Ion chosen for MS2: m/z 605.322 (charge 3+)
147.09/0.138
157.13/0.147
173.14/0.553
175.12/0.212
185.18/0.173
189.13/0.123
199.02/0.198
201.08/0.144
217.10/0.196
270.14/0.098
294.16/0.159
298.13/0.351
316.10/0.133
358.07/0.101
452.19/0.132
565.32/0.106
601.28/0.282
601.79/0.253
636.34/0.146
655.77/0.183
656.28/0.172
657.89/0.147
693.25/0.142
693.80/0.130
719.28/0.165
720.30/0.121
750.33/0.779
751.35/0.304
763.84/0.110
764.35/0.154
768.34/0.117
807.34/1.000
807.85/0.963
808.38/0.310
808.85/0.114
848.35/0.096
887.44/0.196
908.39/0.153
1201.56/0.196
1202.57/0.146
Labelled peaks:
750.33: y6
298.13: b3-H2O
751.35: y6+i
601.28: y11²⁺
199.02: b2-H2O
887.44: y7
1201.56: y11
217.10: b2
294.16: y2
657.89: y12²⁺
636.34: y5-NH3
1202.57: y11+i
693.25: y13²⁺
147.09: y1
316.10: b3
189.13: a2
Best match: DTVLALGGSLHPMEVFK (almost certain)
Modifications: none
Theoretical neutral mass: 1812.9444 Da
Share of listed intensity explained: 39%
Neutral mass: 1812.944 Da
Order not shown by the fragments: D1-T2, G7-L10, P12-V15

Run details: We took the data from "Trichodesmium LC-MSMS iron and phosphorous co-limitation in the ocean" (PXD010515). The analysed material came from Trichodesmium erythraeum IMS101. Recorded for this sample: strain: IMS101. Digestion protease: trypsin. Data were collected on Orbitrap Fusion. Low-resolution MS/MS; allow 0.5 m/z on fragment masses.